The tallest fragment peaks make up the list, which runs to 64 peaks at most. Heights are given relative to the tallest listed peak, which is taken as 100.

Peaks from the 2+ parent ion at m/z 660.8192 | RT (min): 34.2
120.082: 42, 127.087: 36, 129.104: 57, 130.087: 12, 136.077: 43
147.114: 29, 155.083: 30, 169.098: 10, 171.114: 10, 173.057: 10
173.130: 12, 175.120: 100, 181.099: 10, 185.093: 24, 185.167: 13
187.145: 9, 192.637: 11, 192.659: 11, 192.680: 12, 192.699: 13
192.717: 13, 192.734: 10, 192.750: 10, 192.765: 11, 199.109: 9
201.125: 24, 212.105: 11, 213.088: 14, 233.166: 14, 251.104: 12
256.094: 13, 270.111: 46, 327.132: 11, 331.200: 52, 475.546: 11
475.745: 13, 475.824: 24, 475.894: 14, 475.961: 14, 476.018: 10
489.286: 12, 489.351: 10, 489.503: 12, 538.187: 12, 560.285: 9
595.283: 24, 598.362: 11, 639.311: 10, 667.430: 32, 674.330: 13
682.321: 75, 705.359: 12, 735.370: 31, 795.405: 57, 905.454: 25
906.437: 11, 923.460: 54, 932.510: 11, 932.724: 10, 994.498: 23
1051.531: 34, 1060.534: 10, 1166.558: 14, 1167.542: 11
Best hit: GPDGAQLSSAFDR
Match probability: 99%
Also possible: none
Error: +10.0 ppm
Intensity explained: 50%
Bonds covered: 8 of 12
Taxon: Homo sapiens
Marked peaks:
120.082: 42 "imm(F)", 127.087: 36 "a2", 129.104: 57 "?", 130.087: 12 "?", 136.077: 43 "?"
147.114: 29 "?", 155.083: 30 "b2", 169.098: 10 "?", 171.114: 10 "?", 173.057: 10 "DG internal"
173.130: 12 "LS-CO internal", 175.120: 100 "y1", 181.099: 10 "?", 185.093: 24 "PD-CO internal", 185.167: 13 "?"
187.145: 9 "?", 192.637: 11 "?", 192.659: 11 "?", 192.680: 12 "?", 192.699: 13 "?"
192.717: 13 "?", 192.734: 10 "?", 192.750: 10 "?", 192.765: 11 "?", 199.109: 9 "?"
201.125: 24 "LS internal", 212.105: 11 "?", 213.088: 14 "PD internal", 233.166: 14 "?", 251.104: 12 "?"
256.094: 13 "?", 270.111: 46 "b3", 327.132: 11 "b4", 331.200: 52 "?", 475.546: 11 "?"
475.745: 13 "?", 475.824: 24 "?", 475.894: 14 "?", 475.961: 14 "?", 476.018: 10 "?"
489.286: 12 "?", 489.351: 10 "?", 489.503: 12 "?", 538.187: 12 "?", 560.285: 9 "?"
595.283: 24 "y5", 598.362: 11 "?", 639.311: 10 "b7", 667.430: 32 "?", 674.330: 13 "?"
682.321: 75 "y6", 705.359: 12 "?", 735.370: 31 "?", 795.405: 57 "y7", 905.454: 25 "y8-H2O"
906.437: 11 "y8-NH3", 923.460: 54 "y8", 932.510: 11 "?", 932.724: 10 "?", 994.498: 23 "y9"
1051.531: 34 "y10", 1060.534: 10 "?", 1166.558: 14 "y11", 1167.542: 11 "?"

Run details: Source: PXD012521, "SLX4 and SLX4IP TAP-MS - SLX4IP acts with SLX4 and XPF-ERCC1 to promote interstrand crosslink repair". Sampled organism(s): Homo sapiens. Sample details: strain: HEK293T; material: cells; treatment: untreated; extract: tandem affinity purification (streptavidin and S-protein beads). For digestion, trypsin was used. Fragmentation: HCD; instrument: Q Exactive.